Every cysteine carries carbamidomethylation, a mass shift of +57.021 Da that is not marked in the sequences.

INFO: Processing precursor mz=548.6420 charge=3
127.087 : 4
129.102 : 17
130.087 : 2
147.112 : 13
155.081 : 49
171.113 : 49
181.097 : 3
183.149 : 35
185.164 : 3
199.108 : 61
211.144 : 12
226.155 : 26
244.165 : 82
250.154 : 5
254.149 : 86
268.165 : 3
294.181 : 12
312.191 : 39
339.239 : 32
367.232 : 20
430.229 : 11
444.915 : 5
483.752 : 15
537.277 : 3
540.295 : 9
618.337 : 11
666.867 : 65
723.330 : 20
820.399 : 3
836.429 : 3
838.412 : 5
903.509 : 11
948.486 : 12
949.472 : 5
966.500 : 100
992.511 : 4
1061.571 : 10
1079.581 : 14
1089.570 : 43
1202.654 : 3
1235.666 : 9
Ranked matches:
1) TPLPGVIPARPDGEPK (0.99)
Calculated monoisotopic mass: 1642.9043 Da
Precursor mass error: -0.1 ppm
Matched intensity: 86%
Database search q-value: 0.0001
Fragment annotation: internal PG-28 = 127.087, y1-18 = 129.102, y1-17 = 130.087, y1 = 147.112, internal PG = 155.081, a2 = 171.113, b2-18 = 181.097, internal PL-28 = 183.149, b2 = 199.108, internal PL = 211.144, y2-18 = 226.155, y2 = 244.165, internal PGV = 254.149, internal LPG = 268.165, b3-18 = 294.181, b3 = 312.191, internal LPGV = 367.232, y4 = 430.229, y13^3 = 444.915, y9^2 = 483.752, internal PARPD = 537.277, y10^2 = 540.295, y12^2 = 618.337, y13^2 = 666.867, y9-18 = 948.486, y9-17 = 949.472, y9 = 966.500, y10-18 = 1061.571, y10 = 1079.581, y12 = 1235.666

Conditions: Sample species: Homo sapiens. Peptides were generated by digestion with trypsin. Measured on Q Exactive HF (HCD).